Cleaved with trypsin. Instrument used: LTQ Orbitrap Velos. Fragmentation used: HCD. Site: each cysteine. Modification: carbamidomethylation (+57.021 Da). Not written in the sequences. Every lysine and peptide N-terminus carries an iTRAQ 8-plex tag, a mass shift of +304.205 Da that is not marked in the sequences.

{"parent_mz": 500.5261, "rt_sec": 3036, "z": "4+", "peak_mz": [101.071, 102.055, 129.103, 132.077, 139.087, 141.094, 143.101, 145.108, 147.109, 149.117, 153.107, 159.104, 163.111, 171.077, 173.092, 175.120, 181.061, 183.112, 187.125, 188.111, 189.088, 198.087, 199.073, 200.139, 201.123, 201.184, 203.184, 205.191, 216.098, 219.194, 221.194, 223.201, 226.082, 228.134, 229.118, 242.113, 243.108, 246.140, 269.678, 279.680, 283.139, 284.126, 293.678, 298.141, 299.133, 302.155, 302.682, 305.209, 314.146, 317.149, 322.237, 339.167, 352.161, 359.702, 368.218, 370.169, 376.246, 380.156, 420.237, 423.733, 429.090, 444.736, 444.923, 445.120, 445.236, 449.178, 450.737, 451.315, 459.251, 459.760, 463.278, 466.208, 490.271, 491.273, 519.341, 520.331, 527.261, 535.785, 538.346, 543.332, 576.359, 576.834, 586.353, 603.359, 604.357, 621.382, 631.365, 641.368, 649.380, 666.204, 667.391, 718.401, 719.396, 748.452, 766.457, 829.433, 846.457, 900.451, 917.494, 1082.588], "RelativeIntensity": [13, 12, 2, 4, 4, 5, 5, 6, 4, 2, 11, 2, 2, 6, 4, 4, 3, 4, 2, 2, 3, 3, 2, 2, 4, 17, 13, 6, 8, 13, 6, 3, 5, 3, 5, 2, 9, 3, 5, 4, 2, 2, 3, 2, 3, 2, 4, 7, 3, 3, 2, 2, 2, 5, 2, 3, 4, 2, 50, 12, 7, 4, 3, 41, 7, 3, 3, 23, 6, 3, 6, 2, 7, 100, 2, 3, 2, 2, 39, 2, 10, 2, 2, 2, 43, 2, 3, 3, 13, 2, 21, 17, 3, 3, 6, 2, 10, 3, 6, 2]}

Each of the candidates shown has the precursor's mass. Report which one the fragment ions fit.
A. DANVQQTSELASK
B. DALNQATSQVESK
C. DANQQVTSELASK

It's B: DALNQATSQVESK. Match counts for b and y ions: 6 for A, 12 for B and 6 for C.

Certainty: almost certain, 99%
Labelled peaks:
- 451.315: y1
- 538.346: y2
- 269.678: y2 2+
- 667.391: y3
- 766.457: y4
- 1082.588: y7
- 420.237: b1
- 491.273: b2
- 604.357: b3
- 718.401: b4
- 846.457: b5
- 917.494: b6
- 520.331: y2-H2O
- 649.380: y3-H2O
- 748.452: y4-H2O
- 586.353: b3-H2O
- 829.433: b5-NH3
- 463.278: a2
- 576.359: a3
- 171.077: internal-TS-H2O
- 173.092: internal-AT
- 189.088: internal-TS
- 198.087: internal-SQ-H2O
- 200.139: internal-LN-CO
- 201.123: internal-VE-CO
- 216.098: internal-SQ
- 228.134: internal-LN
- 229.118: internal-VE
- 243.108: internal-NQ
- 299.133: internal-TSQ-H2O
- 314.146: internal-NQA
- 317.149: internal-TSQ
- 101.071: Q immonium
- 102.055: E immonium
- 305.209: intact tag
- 719.396: b4 isotope